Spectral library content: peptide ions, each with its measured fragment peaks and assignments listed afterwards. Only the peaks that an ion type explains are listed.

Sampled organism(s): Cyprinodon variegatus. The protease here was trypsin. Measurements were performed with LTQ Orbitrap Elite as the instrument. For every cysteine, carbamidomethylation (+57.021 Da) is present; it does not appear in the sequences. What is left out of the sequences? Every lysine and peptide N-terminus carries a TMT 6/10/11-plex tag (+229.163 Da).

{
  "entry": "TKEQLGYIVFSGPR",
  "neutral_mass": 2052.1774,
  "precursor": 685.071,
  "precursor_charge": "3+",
  "ions": [[120.081,91,"imm F"],[136.076,231,"imm Y"],[175.119,131,"y1"],[230.170,999,"whole tag"],[255.145,167,"y2-NH3"],[312.167,106,"y3-NH3"],[409.263,81,"b3++"],[662.362,101,"y6"],[679.395,72,"p-NH3+++"],[775.444,143,"y7"],[945.578,275,"b4"],[995.525,188,"y9"],[1108.606,146,"y10"],[1115.684,382,"b6"],[1278.742,426,"b7"],[1365.696,114,"y12"]]
}
Confidence: almost certain, 99%